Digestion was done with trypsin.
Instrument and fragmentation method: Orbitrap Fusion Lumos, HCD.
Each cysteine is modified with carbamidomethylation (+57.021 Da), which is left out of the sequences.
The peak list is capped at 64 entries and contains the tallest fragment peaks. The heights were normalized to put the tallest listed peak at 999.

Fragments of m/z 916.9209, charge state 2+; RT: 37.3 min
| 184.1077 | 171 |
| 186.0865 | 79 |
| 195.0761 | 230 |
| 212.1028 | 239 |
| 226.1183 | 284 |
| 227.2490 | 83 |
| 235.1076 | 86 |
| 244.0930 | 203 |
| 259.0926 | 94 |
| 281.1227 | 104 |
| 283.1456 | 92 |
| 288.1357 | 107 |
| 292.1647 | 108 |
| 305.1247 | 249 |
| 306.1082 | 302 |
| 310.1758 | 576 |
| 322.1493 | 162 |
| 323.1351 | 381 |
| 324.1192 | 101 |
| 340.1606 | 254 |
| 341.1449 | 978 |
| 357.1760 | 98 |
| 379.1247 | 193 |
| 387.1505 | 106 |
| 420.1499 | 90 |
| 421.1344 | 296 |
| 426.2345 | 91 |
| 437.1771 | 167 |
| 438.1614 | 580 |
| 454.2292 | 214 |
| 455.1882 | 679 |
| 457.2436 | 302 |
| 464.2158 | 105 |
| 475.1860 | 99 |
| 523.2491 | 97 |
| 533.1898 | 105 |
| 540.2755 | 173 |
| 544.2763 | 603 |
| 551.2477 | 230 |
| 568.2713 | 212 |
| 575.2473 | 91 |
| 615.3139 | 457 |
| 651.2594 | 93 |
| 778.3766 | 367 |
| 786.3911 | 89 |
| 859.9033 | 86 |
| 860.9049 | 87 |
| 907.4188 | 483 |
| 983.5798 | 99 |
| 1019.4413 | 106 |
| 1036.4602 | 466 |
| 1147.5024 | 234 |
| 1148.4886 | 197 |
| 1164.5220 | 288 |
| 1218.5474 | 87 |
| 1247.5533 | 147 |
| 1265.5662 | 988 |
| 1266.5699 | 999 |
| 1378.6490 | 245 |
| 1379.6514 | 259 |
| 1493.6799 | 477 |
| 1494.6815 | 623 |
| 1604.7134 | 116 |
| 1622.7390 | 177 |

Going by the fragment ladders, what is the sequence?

Neutral mass 1831.827 Da (precursor m/z 916.9209, 2+).

y series, read from the C-terminus, starting from water plus a proton (19.018):
y2 310.1758: +291.1580 = a gap that fits K + Y (order open)
y3 457.2436: +147.0678 = F
y4 544.2763: +87.0327 = S
y5 615.3139: +71.0376 = A
y6 778.3766: +163.0627 = Y
y7 907.4188: +129.0422 = E
y8 1036.4602: +129.0414 = E
y9 1164.5220: +128.0618 = Q
y10 1265.5662: +101.0442 = T
y11 1378.6490: +113.0828 = L/I
y12 1493.6799: +115.0309 = D
Intact peptide (MH+) less the final y ion: 339.15 = a stretch of undetermined residues

b ladder as read from the N-terminus, with a proton (1.007) as the base:
b2 212.1028: +211.0955 = a gap that fits N + P (order open)
b3 340.1606: +128.0578 = Q
b4 455.1882: +115.0276 = D
b5 568.2713: +113.0831 = L/I

Partial sequence: <gap 211.0955>QDLTQEEYASF<gap 291.1580>. Each L may be isoleucine.

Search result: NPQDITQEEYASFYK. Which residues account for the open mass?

- NP: calculated 211.096, observed 211.0955
- YK: calculated 291.158, observed 291.1580
The whole peptide comes to 1831.826 Da, against 1831.827 measured.

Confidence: 99%
Explained peaks:
| m/z | ion |
|---|---|
| 310.1758 | y2 |
| 457.2436 | y3 |
| 544.2763 | y4 |
| 615.3139 | y5 |
| 778.3766 | y6 |
| 907.4188 | y7 |
| 1036.4602 | y8 |
| 1164.5220 | y9 |
| 1265.5662 | y10 |
| 1378.6490 | y11 |
| 1493.6799 | y12 |
| 859.9033 | y14^2 |
| 212.1028 | b2 |
| 340.1606 | b3 |
| 455.1882 | b4 |
| 568.2713 | b5 |
| 292.1647 | y2-H2O |
| 1019.4413 | y8-NH3 |
| 1147.5024 | y9-NH3 |
| 1247.5533 | y10-H2O |
| 1604.7134 | y13-NH3 |
| 195.0761 | b2-NH3 |
| 322.1493 | b3-H2O |
| 323.1351 | b3-NH3 |
| 437.1771 | b4-H2O |
| 438.1614 | b4-NH3 |
| 551.2477 | b5-NH3 |
| 184.1077 | a2 |
| 540.2755 | a5 |
| 226.1183 | int PQ |
| 235.1076 | int YA |
| 244.0930 | int QD |
| 259.0926 | int EE |
| 341.1449 | int PQD |
| 357.1760 | int QDI |
| 387.1505 | int QEE |
| 454.2292 | int PQDI |
| 1266.5699 | y10 iso1 |
| 1379.6514 | y11 iso1 |
| 1494.6815 | y12 iso1 |